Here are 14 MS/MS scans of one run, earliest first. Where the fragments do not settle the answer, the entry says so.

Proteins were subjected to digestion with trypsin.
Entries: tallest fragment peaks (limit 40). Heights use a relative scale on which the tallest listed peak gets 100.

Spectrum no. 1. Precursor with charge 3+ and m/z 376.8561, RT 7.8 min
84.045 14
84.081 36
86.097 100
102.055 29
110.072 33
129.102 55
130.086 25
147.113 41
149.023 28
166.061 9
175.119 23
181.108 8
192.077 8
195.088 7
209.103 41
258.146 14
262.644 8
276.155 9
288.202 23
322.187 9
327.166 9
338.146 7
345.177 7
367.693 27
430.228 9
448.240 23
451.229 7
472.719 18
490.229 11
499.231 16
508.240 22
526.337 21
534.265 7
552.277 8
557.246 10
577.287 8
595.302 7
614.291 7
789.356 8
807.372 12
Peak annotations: 147.113 is y1+; 276.155 is y2+; 448.240 is y4+; 577.287 is y5+; 807.372 is y7+; 472.719 is y8++; 508.240 is y9++; 322.187 is b3+; 451.229 is b4+; 552.277 is b5+; 129.102 is y1-H2O+; 130.086 is y1-NH3+; 258.146 is y2-H2O+; 430.228 is y4-H2O+; 789.356 is y7-H2O+; 499.231 is y9-H2O++; 534.265 is b5-H2O+; 181.108 is internal AH-CO; 209.103 is internal AH; 338.146 is internal AHE; 84.045 is immonium E-H2O; 84.081 is immonium K-NH3; 86.097 is immonium L/I; 102.055 is immonium E; 110.072 is immonium H
Leading candidate: LAHETEATEK (confidence 0.99)
Elemental formula: C47H77N13O19; Cleavages seen: 8 of 9; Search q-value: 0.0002

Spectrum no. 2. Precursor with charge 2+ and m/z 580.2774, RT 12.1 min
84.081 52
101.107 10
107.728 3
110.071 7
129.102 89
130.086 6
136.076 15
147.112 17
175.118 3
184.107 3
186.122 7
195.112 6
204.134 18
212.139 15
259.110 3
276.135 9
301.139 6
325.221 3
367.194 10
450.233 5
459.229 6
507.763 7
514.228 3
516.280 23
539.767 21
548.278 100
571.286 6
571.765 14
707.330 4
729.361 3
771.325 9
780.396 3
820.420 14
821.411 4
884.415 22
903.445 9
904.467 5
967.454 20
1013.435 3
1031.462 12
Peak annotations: 147.112 is y1+; 204.134 is y2+; 367.194 is y3+; 514.228 is y4+; 771.325 is y6+; 884.415 is y7+; 1031.462 is y8+; 276.135 is b2+; 1013.435 is b8+; 129.102 is y1-H2O+; 130.086 is y1-NH3+; 186.122 is y2-H2O+; 450.233 is y4-CH4SO+; 707.330 is y6-CH4SO+; 967.454 is y8-CH4SO+; 212.139 is b2-CH4SO+; 259.110 is b2-NH3+; 325.221 is b3-CH4SO+; 101.107 is a1+; 548.278 is prec-CH4SO++; 571.765 is prec-NH3++; 84.081 is immonium K-NH3; 136.076 is immonium Y
Leading candidate: KM[Oxidation]IEQM[Oxidation]YGK (confidence 0.99)
Elemental formula: C49H82N12O16S2; Cleavages seen: 7 of 8; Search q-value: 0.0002

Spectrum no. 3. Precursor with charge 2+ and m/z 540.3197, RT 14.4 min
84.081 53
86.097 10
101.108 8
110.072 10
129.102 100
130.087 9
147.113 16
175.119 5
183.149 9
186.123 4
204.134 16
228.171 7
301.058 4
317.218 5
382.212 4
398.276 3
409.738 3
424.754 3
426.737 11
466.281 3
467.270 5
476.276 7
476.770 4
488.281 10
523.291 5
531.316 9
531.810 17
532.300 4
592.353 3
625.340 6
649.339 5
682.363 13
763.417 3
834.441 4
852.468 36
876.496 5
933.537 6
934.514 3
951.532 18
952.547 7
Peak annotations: 147.113 is y1+; 204.134 is y2+; 317.218 is y3+; 488.281 is y5+; 625.340 is y6+; 682.363 is y7+; 852.468 is y9+; 426.737 is y9++; 951.532 is y10+; 476.276 is y10++; 228.171 is b2+; 398.276 is b4+; 592.353 is b6+; 763.417 is b8+; 382.212 is b8++; 876.496 is b9+; 467.270 is b10++; 129.102 is y1-H2O+; 130.087 is y1-NH3+; 186.123 is y2-H2O+; 934.514 is y10-NH3+; 101.108 is a1+; 531.316 is prec-H2O++; 531.810 is prec-NH3++; 84.081 is immonium K-NH3; 86.097 is immonium L/I; 110.072 is immonium H
Leading candidate: KVGLGHGNLGK (confidence 0.99)
Elemental formula: C47H82N16O13; Cleavages seen: 8 of 10; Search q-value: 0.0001

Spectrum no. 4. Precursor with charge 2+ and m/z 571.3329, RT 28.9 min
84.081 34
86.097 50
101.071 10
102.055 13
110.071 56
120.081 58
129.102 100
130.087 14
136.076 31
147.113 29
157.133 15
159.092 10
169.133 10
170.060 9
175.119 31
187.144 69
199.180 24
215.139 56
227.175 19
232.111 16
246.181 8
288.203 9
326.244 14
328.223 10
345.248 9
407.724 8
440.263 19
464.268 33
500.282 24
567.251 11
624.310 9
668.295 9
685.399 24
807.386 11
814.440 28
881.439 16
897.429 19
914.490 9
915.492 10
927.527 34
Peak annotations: 175.119 is y1+; 500.282 is y4+; 685.399 is y6+; 814.440 is y7+; 407.724 is y7++; 927.527 is y8+; 464.268 is y8++; 215.139 is b2+; 328.223 is b3+; 187.144 is a2+; 84.081 is immonium K-NH3; 86.097 is immonium L/I; 102.055 is immonium E
Leading candidate: TILEGKPVER (confidence 0.98)
Elemental formula: C50H88N14O16; Cleavages seen: 5 of 9; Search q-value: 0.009

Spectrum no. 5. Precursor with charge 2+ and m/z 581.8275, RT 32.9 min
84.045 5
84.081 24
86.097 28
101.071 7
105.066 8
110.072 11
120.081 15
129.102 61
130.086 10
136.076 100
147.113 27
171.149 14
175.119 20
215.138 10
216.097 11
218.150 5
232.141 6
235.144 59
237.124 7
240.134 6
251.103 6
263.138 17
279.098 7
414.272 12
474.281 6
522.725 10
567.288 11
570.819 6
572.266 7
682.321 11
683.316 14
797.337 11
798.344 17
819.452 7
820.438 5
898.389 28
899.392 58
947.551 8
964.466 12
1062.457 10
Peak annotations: 147.113 is y1+; 414.272 is y4+; 819.452 is y7+; 947.551 is y8+; 474.281 is y8++; 216.097 is b2+; 129.102 is y1-H2O+; 130.086 is y1-NH3+; 84.045 is immonium E-H2O; 84.081 is immonium K-NH3; 86.097 is immonium L/I; 101.071 is immonium Q; 136.076 is immonium Y
Leading candidate: SQKEYLPAVK (confidence 0.90)
Elemental formula: C53H87N13O16; Cleavages seen: 4 of 9; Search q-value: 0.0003

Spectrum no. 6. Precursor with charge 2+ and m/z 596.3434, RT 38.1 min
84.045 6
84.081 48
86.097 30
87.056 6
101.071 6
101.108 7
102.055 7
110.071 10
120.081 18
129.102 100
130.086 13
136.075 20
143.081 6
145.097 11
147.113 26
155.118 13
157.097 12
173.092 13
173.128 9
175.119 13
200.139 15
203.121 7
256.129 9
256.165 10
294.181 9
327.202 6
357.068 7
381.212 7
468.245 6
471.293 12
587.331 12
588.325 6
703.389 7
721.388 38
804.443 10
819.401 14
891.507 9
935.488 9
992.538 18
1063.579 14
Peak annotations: 147.113 is y1+; 294.181 is y2+; 381.212 is y3+; 721.388 is y7+; 992.538 is y10+; 1063.579 is y11+; 200.139 is b2+; 471.293 is b5+; 129.102 is y1-H2O+; 130.086 is y1-NH3+; 101.108 is a1+; 587.331 is prec-H2O++; 84.081 is immonium K-NH3; 86.097 is immonium L/I; 120.081 is immonium F
Leading candidate: KATGLPAATSFK (confidence 0.99)
Elemental formula: C54H90N14O16; Cleavages seen: 6 of 11; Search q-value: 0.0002

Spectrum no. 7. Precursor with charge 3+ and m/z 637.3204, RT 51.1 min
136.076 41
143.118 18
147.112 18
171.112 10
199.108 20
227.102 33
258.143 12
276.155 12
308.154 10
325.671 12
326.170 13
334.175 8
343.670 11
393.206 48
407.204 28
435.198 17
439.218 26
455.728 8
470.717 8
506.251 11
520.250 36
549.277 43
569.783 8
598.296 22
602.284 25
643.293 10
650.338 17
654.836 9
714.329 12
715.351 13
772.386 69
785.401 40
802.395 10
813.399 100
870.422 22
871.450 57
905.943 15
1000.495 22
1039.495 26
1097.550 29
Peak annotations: 147.112 is y1+; 276.155 is y2+; 439.218 is y3+; 602.284 is y4+; 772.386 is y6+; 871.450 is y7+; 1000.495 is y8+; 1097.550 is y9+; 549.277 is y9++; 870.422 is y14++; 905.943 is y15++; 171.112 is b2+; 650.338 is b6+; 325.671 is b6++; 813.399 is b7+; 407.204 is b7++; 455.728 is b8++; 1039.495 is b9+; 520.250 is b9++; 569.783 is b10++; 598.296 is b11++; 654.836 is b12++; 258.143 is y2-H2O+; 143.118 is a2+; 785.401 is a7+; 199.108 is internal PE-CO; 227.102 is internal PE; 326.170 is internal PEV; 334.175 is internal GLY; 136.076 is immonium Y
Leading candidate: VAHREGYPEVGLYYEK (confidence 0.99)
Elemental formula: C88H128N22O26; Cleavages seen: 12 of 15; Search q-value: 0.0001

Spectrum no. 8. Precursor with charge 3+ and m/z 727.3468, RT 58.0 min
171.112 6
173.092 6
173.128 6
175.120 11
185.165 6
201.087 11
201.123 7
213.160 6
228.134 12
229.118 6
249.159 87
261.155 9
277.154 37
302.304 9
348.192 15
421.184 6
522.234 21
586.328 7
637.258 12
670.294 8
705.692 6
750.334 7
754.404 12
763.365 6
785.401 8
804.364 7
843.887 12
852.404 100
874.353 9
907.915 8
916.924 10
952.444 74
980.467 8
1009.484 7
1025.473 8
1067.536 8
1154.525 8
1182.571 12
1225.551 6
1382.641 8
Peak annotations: 261.155 is y2+; 421.184 is y3+; 522.234 is y4+; 637.258 is y5+; 852.404 is y16++; 916.924 is y17++; 952.444 is y18++; 277.154 is b2+; 348.192 is b3+; 843.887 is y16-NH3++; 907.915 is y17-H2O++; 249.159 is a2+; 171.112 is internal AV; 173.092 is internal AE-CO; 185.165 is internal VI-CO; 201.087 is internal AE; 201.123 is internal ID-CO; 213.160 is internal VI; 229.118 is internal ID
Leading candidate: YIAEPGGSVRDDAVIDTC[Carbamidomethyl]NK (confidence 0.90)
Elemental formula: C91H146N26O34S; Cleavages seen: 7 of 19; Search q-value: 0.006

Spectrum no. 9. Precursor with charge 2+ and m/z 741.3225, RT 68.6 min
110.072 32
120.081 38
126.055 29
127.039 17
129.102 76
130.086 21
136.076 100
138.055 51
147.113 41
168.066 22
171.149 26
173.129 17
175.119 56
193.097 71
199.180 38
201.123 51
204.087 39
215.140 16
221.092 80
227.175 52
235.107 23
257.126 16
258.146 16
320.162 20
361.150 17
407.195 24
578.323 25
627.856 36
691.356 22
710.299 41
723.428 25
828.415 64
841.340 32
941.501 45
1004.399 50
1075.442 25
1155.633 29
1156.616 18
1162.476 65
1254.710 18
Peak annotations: 147.113 is y1+; 710.299 is y6+; 841.340 is y7+; 1004.399 is y8+; 1162.476 is y10+; 221.092 is b2+; 320.162 is b3+; 407.195 is b4+; 1075.442 is b10+; 129.102 is y1-H2O+; 130.086 is y1-NH3+; 258.146 is y2-H2O+; 193.097 is a2+; 136.076 is immonium Y
Leading candidate: GYVSAYMSTDMEK (confidence 0.90)
Elemental formula: C63H96N14O23S2; Cleavages seen: 8 of 12; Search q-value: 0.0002
Probable second peptide in the scan: ILVTLLHEMQKR, charge 2, m/z 740.94; its peaks: 175.119 is y1+; 227.175 is b2+; 691.356 is y5+; 828.415 is y6+; 941.501 is y7+; 1155.633 is y9+

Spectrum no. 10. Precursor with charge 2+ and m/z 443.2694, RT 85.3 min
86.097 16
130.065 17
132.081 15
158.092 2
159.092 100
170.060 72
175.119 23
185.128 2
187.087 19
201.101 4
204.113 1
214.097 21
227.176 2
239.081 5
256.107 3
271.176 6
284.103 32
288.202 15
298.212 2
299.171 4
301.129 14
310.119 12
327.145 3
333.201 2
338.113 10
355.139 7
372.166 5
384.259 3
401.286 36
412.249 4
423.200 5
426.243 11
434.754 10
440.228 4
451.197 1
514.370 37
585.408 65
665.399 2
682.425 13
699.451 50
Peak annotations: 175.119 is y1+; 288.202 is y2+; 401.286 is y3+; 514.370 is y4+; 585.408 is y5+; 699.451 is y6+; 301.129 is b2+; 372.166 is b3+; 158.092 is y1-NH3+; 271.176 is y2-NH3+; 384.259 is y3-NH3+; 682.425 is y6-NH3+; 284.103 is b2-NH3+; 355.139 is b3-NH3+; 434.754 is prec-NH3++; 185.128 is internal AL; 227.176 is internal LL; 298.212 is internal ALL; 299.171 is internal NAL; 86.097 is immonium L/I; 159.092 is immonium W
Leading candidate: WNALLLR (confidence 0.99)
Elemental formula: C42H68N12O9; Cleavages seen: 6 of 6; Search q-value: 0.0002; Organism: Homo sapiens

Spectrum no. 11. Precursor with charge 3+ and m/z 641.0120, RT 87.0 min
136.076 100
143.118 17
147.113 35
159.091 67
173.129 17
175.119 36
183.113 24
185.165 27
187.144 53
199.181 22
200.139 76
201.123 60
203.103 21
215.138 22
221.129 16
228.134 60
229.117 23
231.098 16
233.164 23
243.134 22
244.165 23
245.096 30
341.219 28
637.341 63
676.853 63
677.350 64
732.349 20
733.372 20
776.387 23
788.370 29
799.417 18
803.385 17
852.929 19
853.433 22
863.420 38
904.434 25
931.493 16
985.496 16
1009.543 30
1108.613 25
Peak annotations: 175.119 is y1+; 637.341 is y5+; 1009.543 is y9+; 1108.613 is y10+; 676.853 is y12++; 228.134 is b2+; 341.219 is b3+; 200.139 is a2+; 677.350 is y12++ isotope
Leading candidate: NLIEVPM[Oxidation]VGTTIPHEVR (confidence 0.90)
Elemental formula: C84H141N23O26S; Cleavages seen: 7 of 16; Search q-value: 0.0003

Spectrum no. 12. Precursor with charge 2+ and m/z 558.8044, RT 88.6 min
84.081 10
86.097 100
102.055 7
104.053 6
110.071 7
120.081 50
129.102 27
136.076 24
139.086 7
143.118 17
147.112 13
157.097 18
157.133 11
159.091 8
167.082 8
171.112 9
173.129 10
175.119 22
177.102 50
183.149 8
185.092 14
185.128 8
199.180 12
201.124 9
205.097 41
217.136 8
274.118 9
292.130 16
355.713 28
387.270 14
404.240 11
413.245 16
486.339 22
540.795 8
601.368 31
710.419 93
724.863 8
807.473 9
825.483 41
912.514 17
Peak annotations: 147.112 is y1+; 171.112 is b2+; 129.102 is y1-H2O+; 143.118 is a2+; 84.081 is immonium K-NH3; 86.097 is immonium L/I; 102.055 is immonium E; 159.091 is immonium W
Leading candidate: GLGWEIISNK (confidence 0.60) / another sequence or form (confidence 0.40)

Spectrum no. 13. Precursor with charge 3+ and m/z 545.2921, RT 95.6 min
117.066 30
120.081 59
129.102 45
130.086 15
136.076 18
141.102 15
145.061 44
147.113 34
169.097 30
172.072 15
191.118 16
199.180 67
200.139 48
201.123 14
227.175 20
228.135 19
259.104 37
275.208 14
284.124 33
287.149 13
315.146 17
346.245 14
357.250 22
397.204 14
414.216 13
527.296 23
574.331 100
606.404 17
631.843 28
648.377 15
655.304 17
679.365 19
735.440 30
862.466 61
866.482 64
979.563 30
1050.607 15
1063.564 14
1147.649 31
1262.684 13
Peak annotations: 147.113 is y1+; 275.208 is y2+; 346.245 is y3+; 735.440 is y6+; 866.482 is y7+; 979.563 is y8+; 1050.607 is y9+; 1147.649 is y10+; 574.331 is y10++; 1262.684 is y11+; 631.843 is y11++; 145.061 is b2+; 259.104 is b3+; 655.304 is b7+; 129.102 is y1-H2O+; 130.086 is y1-NH3+; 117.066 is a2+; 141.102 is internal PA-CO; 169.097 is internal PA; 172.072 is internal GN; 200.139 is internal AK; 228.135 is internal NI; 284.124 is internal DPA; 120.081 is immonium F
Leading candidate: SGNIDPAIMEFIAKK (confidence 0.99)
Elemental formula: C73H120N18O22S; Cleavages seen: 11 of 14; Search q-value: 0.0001

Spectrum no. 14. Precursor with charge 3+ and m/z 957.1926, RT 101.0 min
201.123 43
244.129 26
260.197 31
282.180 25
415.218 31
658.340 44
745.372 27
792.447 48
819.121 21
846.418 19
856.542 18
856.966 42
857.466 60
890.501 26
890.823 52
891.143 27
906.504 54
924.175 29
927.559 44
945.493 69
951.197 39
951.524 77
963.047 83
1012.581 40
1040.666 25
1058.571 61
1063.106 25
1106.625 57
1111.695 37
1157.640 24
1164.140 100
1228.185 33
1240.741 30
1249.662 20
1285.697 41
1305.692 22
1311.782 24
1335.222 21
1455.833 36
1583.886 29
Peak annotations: 260.197 is y2+; 856.542 is y7+; 1040.666 is y9+; 1111.695 is y10+; 1240.741 is y11+; 1311.782 is y12+; 1455.833 is y14+; 1583.886 is y16+; 792.447 is y16++; 856.966 is y17++; 906.504 is y18++; 963.047 is y19++; 1012.581 is y20++; 1063.106 is y21++; 1106.625 is y22++; 1164.140 is y23++; 1228.185 is y24++; 1285.697 is y25++; 857.466 is y25+++; 1335.222 is y26++; 924.175 is y27+++; 201.123 is b2+; 415.218 is b4+; 658.340 is b6+; 745.372 is b7+; 846.418 is b8+; 945.493 is b9+; 1058.571 is b10+; 1157.640 is b11+; 1305.692 is b26++; 282.180 is b3-H2O+; 951.197 is prec-H2O+++; 951.524 is prec-NH3+++; 244.129 is internal DK
Leading candidate: VTVDKDSTVIVEGAGSAEAIANRVNLIK (confidence 0.99)
Elemental formula: C123H213N35O43; Cleavages seen: 19 of 27; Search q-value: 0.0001